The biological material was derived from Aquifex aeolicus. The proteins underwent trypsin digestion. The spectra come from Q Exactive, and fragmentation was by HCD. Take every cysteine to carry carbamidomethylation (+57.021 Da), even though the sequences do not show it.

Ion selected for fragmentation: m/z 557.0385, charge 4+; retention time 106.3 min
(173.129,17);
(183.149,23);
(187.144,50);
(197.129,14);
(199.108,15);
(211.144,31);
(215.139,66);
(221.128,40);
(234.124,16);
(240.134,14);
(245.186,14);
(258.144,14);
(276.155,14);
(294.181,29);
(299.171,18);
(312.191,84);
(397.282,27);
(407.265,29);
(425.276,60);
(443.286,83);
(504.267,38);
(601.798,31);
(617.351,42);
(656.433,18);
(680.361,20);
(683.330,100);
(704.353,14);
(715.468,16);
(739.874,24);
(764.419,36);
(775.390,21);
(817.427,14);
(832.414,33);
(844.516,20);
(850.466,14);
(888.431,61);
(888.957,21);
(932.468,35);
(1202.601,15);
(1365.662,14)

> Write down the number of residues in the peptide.
Residue count: 19.

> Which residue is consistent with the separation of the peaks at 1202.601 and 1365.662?
The spacing comes out at 163.061. That corresponds to tyrosine (Y), residue mass 163.063.

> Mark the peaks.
{"187.144": "a2", "197.129": "b2-H2O", "215.139": "b2", "258.144": "y2-H2O", "276.155": "y2", "299.171": "int INA", "601.798": "y10++", "683.330": "y11++", "739.874": "y12++", "775.390": "y13++", "832.414": "y14++", "888.431": "y7", "888.957": "y15++", "932.468": "y16++", "1202.601": "y10", "1365.662": "y11"}

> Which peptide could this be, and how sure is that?
ITFSINALYGEKPEEKEEK
Assignment confidence: secure

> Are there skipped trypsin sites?
1, namely after K16.

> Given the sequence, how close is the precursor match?
theoretical_mz=557.0389; error=-0.6 ppm.

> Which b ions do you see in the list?
b2.